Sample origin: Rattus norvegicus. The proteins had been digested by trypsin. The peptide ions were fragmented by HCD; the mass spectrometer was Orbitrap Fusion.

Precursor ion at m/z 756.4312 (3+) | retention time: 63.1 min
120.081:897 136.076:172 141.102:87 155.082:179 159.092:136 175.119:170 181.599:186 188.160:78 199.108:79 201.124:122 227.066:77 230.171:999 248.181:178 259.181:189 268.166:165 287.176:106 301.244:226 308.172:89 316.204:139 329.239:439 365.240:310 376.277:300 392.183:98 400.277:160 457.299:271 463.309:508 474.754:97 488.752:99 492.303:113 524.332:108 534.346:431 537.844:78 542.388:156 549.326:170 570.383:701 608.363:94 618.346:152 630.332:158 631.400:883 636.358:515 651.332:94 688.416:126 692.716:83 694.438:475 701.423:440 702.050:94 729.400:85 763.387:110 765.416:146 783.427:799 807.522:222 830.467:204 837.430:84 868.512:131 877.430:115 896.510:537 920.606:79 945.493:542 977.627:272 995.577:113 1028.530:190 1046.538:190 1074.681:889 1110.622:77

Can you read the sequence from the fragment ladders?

Precursor at m/z 756.4312 and 3+, hence neutral mass 2266.272 Da.

With water plus a proton (19.018) as the starting point, the y ladder from the C-terminus reads:
y1 175.119: +156.101 = R
y(n) 524.332: +349.213 = residues left unassigned
y(n) 694.438: +170.106 = possibly A + V, or G + L/I (order not shown)
y(n) 807.522: +113.084 = L/I
y(n) 920.606: +113.084 = L/I
y(n) 977.627: +57.021 = G
y(n) 1074.681: +97.054 = P
From the last y ion up to MH+: 1192.60 = residues left unassigned

b fragments, read from the N-terminus, starting with one proton (1.007):
b1 329.239: +328.232 = V with the terminal +229.16
b2 400.277: +71.038 = A
b3 457.299: +57.022 = G
b4 570.383: +113.084 = L/I
b5 701.423: +131.040 = M
b6 830.467: +129.044 = E
b7 945.493: +115.026 = D
b8 1046.538: +101.045 = T

The complement of y 1074.681 lies 147.07 from b 1046.538: F

Combined: [+229.1629]-VAGLMEDTFPGLL[gap 170.106][gap 349.213]R. These steps give only the mass of each gap. Each L may be isoleucine.

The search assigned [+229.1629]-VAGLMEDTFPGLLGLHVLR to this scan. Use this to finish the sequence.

170.106 = GL (calculated 170.106)
349.213 = HVL (calculated 349.211)
The whole peptide comes to 2266.271 Da, against 2266.272 measured.

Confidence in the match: 99%
Matched peaks: [(175.119, "y1"), (524.332, "y4"), (694.438, "y6"), (807.522, "y7"), (920.606, "y8"), (977.627, "y9"), (1074.681, "y10"), (537.844, "y10^2"), (329.239, "b1"), (400.277, "b2"), (457.299, "b3"), (570.383, "b4"), (701.423, "b5"), (830.467, "b6"), (945.493, "b7"), (1046.538, "b8"), (1028.530, "b8-18"), (301.244, "a1"), (542.388, "a4"), (155.082, "int(PG)"), (268.166, "int(PGL)"), (308.172, "int(GLH)"), (120.081, "Imm-F"), (230.171, "intact tag")]